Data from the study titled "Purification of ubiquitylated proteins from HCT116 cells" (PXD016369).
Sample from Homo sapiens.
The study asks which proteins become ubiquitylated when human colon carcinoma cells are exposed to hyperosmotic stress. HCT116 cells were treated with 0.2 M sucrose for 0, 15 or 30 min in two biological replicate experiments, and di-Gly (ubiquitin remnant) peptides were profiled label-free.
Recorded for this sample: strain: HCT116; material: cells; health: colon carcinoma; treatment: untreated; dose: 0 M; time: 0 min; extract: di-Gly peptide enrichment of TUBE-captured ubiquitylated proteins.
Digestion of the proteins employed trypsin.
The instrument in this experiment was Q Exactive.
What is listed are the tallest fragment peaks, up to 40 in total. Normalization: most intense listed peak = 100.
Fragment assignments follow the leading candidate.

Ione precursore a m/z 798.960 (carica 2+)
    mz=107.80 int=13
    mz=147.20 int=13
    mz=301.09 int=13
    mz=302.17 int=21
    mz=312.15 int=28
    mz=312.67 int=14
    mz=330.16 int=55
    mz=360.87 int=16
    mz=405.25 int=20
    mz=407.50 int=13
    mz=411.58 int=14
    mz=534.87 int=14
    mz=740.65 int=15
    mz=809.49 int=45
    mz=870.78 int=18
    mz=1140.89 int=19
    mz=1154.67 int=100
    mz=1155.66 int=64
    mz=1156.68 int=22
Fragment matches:
302.17 → a3
312.15 → b3-18
330.16 → b3
405.25 → y6^2+
809.49 → y6
1154.67 → y9
Sequence: (ac)-SSILPFTPPVVK(gg)R
How sure: 0.90
Other contenders: none found
Modified residues: acetylation on the N-terminus and a diglycine remnant of ubiquitin on K12; Elemental formula: C74H121N19O20; Monoisotopic mass: 1595.9035 Da; Bonds covered: 3 of 12; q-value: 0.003; Taxon: Homo sapiens; Neutral mass: 1595.905 Da; Order not fixed by the main ion series: S1-I3, P5-T7, P8-R13